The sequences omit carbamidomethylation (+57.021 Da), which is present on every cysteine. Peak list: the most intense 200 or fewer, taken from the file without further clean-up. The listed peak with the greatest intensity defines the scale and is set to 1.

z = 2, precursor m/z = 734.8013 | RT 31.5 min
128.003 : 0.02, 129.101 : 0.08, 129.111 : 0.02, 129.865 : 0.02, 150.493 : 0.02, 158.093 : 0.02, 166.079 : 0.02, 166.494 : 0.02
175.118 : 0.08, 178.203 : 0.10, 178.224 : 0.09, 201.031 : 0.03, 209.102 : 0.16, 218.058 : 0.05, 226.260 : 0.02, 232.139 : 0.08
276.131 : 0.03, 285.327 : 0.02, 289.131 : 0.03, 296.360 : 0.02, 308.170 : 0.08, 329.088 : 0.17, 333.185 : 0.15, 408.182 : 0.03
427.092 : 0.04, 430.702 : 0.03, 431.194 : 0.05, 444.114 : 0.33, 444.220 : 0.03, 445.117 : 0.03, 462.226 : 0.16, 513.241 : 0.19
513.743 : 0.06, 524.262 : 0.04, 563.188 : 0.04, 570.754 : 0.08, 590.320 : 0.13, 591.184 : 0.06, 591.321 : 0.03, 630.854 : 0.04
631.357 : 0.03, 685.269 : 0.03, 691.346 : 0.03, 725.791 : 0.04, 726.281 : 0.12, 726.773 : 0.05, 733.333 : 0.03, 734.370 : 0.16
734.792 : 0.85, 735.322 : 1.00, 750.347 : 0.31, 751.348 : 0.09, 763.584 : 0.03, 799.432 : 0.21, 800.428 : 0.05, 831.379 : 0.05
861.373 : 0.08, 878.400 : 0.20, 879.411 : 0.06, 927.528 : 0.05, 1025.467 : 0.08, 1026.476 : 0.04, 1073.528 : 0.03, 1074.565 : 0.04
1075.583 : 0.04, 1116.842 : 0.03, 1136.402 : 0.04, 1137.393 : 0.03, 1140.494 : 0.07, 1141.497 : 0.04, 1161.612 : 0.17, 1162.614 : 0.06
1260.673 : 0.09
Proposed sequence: CGQ[-17.0265]DFQCKETGR, medium
Peak assignments:
  129.111 imm(R)
  158.093 y1-NH3
  175.118 y1
  218.058 b2
  232.139 y2
  276.131 internal FQ
  289.131 internal CK
  329.088 b3
  333.185 y3
  427.092 b4-NH3
  430.702 y7-H2O++
  431.194 y7-NH3++
  444.114 b4
  444.220 y4-H2O
  445.117 b4 iso1
  462.226 y4
  513.241 y8++
  513.743 y8++ iso1
  563.188 a5
  570.754 y9++
  590.320 y5
  591.184 b5
  591.321 y5 iso1
  725.791 parent-H2O++
  726.281 parent-NH3++
  734.792 parent++
  750.347 y6
  751.348 y6 iso1
  861.373 y7-NH3
  878.400 y7
  879.411 y7 iso1
  1025.467 y8
  1026.476 y8 iso1
  1136.402 b9
  1140.494 y9
  1141.497 y9 iso1

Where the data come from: The sample under study is from Macaca mulatta. Recorded for this sample: material: depleted plasma; health: cortical injury of primary motor cortex; time: 14 days after injury (before second infusion). Enzyme: trypsin. The measurements used Orbitrap Fusion Lumos as the mass spectrometer and HCD for fragmentation.